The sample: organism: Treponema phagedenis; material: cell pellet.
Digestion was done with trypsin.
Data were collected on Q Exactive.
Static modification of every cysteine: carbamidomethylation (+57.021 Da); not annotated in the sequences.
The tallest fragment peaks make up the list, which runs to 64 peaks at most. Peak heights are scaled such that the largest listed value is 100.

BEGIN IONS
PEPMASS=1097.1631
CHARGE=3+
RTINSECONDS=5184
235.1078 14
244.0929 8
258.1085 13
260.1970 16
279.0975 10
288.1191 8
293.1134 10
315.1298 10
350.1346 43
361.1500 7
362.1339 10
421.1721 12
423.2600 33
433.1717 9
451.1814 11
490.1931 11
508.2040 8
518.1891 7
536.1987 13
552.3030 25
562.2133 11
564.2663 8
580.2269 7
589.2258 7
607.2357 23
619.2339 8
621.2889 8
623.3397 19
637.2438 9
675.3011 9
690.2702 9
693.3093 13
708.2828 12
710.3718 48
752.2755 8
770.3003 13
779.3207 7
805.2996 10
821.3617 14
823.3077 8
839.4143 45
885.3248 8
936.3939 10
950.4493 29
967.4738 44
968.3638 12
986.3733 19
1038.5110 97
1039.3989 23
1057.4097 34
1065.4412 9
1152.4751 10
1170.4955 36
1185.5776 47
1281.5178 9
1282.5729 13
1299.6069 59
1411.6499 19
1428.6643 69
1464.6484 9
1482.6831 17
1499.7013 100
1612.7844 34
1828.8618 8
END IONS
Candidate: AYDAGEYDTAIEYSQLAENFAQESAEYIK
Probability correct: 99%
PTMs: none | Elemental formula: C146H209N33O54 | Calculated mass: 3288.4623 Da | Precursor error: +1.6 ppm | Intensity explained: 76%
Explained peaks:
y2 +IK: 260.1970
y3 +Y: 423.2600
y4 +E: 552.3030
y5 +A: 623.3397
y6 +S: 710.3718
y7 +E: 839.4143
y8 +Q: 967.4738
y9 +A: 1038.5110
y10 +F: 1185.5776
y12 +EN: 1428.6643
y13 +A: 1499.7013
y14 +L: 1612.7844
b2 +AY: 235.1078
b3 +D: 350.1346
b4 +A: 421.1721
b6 +GE: 607.2357
b7 +Y: 770.3003
b8 +D: 885.3248
b9 +T: 986.3733
b10 +A: 1057.4097
b11 +I: 1170.4955
y8-NH3: 950.4493
y12-NH3: 1411.6499
y13-NH3: 1482.6831
b6-H2O: 589.2258
b9-H2O: 968.3638
b10-H2O: 1039.3989
b11-H2O: 1152.4751
b12-H2O: 1281.5178
internal EN: 244.0929
internal QE: 258.1085
internal YD: 279.0975
internal DTA: 288.1191
internal EY: 293.1134
internal AEN: 315.1298
internal YDTA: 451.1814
internal EYSQ: 508.2040